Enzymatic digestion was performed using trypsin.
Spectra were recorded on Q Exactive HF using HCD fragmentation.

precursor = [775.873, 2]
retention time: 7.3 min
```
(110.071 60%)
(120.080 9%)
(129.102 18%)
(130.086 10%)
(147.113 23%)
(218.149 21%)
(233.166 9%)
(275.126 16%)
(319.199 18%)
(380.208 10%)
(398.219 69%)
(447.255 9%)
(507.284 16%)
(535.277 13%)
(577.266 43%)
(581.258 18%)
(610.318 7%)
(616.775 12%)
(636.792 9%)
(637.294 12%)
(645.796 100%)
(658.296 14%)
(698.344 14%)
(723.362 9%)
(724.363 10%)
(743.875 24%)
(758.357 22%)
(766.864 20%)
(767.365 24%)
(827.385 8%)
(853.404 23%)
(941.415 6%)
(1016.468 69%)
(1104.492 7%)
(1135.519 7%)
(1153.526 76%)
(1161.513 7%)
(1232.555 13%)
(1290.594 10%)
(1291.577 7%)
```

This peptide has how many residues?
The peptide is 13 residues long.

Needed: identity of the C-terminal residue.
K, that is, lysine.

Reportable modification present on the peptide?
Negative.

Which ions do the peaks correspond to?
147.11 (y(1)), 218.15 (y(2)), 319.20 (y(3)), 447.26 (y(5)), 610.32 (y(6)), 724.36 (y(7)), 853.40 (y(8)), 1016.47 (y(9)), 1153.53 (y(10)), 577.27 (y(10)²⁺), 1290.59 (y(11)), 645.80 (y(11)²⁺), 398.22 (b(3)), 535.28 (b(4)), 698.34 (b(5)), 827.39 (b(6)), 941.42 (b(7)), 1104.49 (b(8)), 1161.51 (b(9)), 581.26 (b(9)²⁺), 1232.56 (b(10)), 616.78 (b(10)²⁺), 129.10 (y(1)-H2O), 130.09 (y(1)-NH3), 1135.52 (y(10)-H2O), 636.79 (y(11)-H2O²⁺), 380.21 (b(3)-H2O), 658.30 (b(11)-H2O²⁺), 233.17 (a(2)), 507.28 (a(4)), 766.86 (p-H2O²⁺), 767.37 (p-NH3²⁺), 275.13 (internal-HH), 110.07 (immonium H), 120.08 (immonium F), 637.29 (y(11)-H2O²⁺ 13C)

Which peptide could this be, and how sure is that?
FLHHYENYGATAK, confident, 99%

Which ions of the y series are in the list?
y1, y2, y3, y5, y6, y7, y8, y9, y10 and y11.

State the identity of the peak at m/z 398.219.
Peak m/z 398.219 -> b(3): the first 3 residues (FLH), charge 1+.

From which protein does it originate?
Protein disulfide-isomerase A5 (F2P81_021504, A0A6A4S1C2), residues 308 to 320; it is shared, with other genes numbering 2.

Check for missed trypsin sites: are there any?
Missed cleavages: none.